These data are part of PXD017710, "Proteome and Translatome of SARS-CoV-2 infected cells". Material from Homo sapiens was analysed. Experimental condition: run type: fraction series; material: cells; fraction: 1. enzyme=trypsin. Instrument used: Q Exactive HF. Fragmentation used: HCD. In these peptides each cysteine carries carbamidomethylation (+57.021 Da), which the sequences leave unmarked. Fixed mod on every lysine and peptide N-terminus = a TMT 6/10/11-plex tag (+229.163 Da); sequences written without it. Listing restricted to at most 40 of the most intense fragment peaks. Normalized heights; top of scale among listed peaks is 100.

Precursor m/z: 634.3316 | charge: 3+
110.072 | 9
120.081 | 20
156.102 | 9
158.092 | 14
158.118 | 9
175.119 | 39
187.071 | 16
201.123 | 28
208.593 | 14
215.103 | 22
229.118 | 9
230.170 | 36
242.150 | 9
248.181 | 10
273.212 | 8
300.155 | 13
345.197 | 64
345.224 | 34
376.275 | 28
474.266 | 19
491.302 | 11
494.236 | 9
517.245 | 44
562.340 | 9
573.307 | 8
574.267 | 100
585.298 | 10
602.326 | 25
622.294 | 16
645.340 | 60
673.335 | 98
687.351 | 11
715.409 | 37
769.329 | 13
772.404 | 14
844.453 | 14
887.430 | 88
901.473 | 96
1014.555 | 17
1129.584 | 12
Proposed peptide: N[+0.9840]GDGVVDIGELQEGLR, probability 0.99
Elemental formula: C77[13C]4H134N21[15N]O30
Calculated mass: 1899.9741 Da
Precursor mass error: -0.6 ppm
Backbone bonds with an ion: 13 of 15
Species: Homo sapiens
Assigned peaks: 158.092 y1-17, 175.119 y1, 187.071 internal GE, 201.123 internal DI-28, 215.103 internal VD, 229.118 internal DI, 230.170 cleaved tag, 242.150 internal LQ, 300.155 internal IGE, 345.197 b1, 345.224 y3, 474.266 y4, 517.245 b3, 574.267 b4, 585.298 y5-17, 602.326 y5, 645.340 a5, 673.335 b5, 715.409 y6, 772.404 b6, 844.453 y7, 887.430 b7, 901.473 y8, 1014.555 y9, 1129.584 y10